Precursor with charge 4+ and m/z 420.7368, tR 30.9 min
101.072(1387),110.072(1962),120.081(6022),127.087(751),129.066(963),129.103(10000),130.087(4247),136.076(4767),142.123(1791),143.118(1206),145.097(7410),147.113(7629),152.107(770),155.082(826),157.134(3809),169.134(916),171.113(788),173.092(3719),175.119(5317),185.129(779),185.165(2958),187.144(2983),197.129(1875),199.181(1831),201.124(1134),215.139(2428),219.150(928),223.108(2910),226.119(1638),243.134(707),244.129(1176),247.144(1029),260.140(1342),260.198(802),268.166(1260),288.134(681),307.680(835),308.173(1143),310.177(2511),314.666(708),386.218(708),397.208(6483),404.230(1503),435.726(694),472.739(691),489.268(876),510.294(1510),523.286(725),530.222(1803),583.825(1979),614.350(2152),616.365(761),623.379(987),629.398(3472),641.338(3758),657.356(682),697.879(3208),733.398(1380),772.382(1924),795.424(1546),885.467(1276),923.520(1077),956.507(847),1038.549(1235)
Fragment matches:
mz,ion
147.11,y1
310.18,y2
397.21,y3
510.29,y4
623.38,y5
795.42,y7
923.52,y8
1038.55,y9
583.83,y10^2
641.34,y11^2
697.88,y12^2
733.40,y13^2
489.27,y13^3
215.14,b2
129.10,y1-H2O
130.09,y1-NH3
197.13,b2-H2O
268.17,b3-H2O
187.14,a2
136.08,immonium Y
Peptide call: LTAIDKDKGDLISYK (prob. 99%)
Theoretical neutral mass: 1678.9142 Da
Explained intensity: 45%
Backbone bonds with an ion: 12 of 14
Protein match: Protocadherin-like protein (LOC116305706, A0A6P8J133)
Position in protein: 1639-1653
Measured neutral mass: 1678.918 Da
Order not fixed by the main ion series: L1-T2, G9-D10

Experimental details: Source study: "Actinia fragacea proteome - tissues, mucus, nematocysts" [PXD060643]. The sample material stems from Actinia fragacea. Experimental condition: extract: SDT buffer protein extract, trypsin digest. Protein cleavage by trypsin. Measured on Q Exactive HF (HCD).